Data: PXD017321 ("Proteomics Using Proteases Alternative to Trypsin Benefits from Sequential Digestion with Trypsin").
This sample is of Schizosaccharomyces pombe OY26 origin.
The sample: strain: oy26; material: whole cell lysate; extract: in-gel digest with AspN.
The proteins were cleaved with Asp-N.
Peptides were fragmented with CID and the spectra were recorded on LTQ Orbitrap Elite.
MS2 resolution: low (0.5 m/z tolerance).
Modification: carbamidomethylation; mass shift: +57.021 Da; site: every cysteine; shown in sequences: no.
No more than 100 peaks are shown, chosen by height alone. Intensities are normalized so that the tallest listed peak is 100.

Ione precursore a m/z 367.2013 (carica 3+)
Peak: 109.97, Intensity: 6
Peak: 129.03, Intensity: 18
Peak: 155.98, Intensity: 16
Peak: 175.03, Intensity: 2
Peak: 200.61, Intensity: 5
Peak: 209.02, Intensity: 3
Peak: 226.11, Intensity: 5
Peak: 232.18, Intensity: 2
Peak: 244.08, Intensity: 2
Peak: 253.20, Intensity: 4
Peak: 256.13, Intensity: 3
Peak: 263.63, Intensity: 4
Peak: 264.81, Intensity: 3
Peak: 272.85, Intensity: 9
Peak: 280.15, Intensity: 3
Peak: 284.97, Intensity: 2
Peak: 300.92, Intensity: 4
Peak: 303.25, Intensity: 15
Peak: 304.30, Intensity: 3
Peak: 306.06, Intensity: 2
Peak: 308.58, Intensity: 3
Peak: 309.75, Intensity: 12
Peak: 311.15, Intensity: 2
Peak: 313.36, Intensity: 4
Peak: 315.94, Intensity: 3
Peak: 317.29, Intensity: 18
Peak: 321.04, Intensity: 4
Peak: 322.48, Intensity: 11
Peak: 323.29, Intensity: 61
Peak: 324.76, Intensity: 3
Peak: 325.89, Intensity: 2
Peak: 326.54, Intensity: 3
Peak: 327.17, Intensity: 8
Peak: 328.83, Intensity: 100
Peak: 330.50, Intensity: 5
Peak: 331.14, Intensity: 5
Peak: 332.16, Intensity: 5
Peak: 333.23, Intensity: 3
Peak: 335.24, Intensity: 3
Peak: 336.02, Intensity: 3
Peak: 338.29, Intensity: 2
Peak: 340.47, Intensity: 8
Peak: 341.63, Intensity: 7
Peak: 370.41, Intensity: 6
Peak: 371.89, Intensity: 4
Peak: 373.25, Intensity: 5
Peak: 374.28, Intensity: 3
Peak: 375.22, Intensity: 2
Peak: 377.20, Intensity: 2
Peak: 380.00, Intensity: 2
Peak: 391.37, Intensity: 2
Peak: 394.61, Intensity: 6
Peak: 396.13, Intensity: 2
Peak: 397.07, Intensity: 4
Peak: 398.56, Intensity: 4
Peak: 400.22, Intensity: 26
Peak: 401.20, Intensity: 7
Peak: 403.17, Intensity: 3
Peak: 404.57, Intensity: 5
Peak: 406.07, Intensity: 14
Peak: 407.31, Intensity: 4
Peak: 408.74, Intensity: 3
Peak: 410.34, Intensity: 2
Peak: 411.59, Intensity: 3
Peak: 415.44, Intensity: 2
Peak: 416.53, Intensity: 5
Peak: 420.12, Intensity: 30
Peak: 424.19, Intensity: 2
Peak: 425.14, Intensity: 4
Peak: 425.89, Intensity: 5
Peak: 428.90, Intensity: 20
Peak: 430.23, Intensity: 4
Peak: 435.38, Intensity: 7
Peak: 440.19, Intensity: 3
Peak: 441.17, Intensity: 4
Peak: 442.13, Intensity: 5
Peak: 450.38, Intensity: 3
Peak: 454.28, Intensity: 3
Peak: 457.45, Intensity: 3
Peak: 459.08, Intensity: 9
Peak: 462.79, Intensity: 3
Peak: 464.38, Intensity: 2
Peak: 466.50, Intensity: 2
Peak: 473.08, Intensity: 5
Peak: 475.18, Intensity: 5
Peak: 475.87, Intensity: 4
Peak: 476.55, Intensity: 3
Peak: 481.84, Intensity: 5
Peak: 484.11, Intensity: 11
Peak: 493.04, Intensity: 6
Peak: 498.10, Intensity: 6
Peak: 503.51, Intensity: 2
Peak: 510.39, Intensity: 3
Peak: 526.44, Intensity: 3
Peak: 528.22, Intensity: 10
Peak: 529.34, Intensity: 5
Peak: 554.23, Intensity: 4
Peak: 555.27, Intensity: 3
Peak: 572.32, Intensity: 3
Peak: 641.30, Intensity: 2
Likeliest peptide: DKNTIKPFH, 0.99
Modifications: none; Chemical formula: C50H78N14O14; Calculated mass: 1098.5822 Da; Mass error: -0.1 ppm; Matched intensity: 36%; Protein match: Glutamate--cysteine ligase (gcs1, Q09768); Species: Schizosaccharomyces pombe; Measured neutral mass: 1098.582 Da
Fragment annotation:
| m/z | ion |
|---|---|
| 109.97 | immonium H |
| 155.98 | y1 |
| 244.08 | b2 |
| 303.25 | y2 |
| 328.83 | y8³⁺ |
| 400.22 | y3 |
| 401.20 | y3+i |
| 420.12 | y7-H2O²⁺ or y7-NH3²⁺ |
| 428.90 | y7²⁺ |
| 459.08 | b4 |
| 528.22 | y4 |
| 529.34 | y4+i |
| 572.32 | b5 |
| 641.30 | y5 |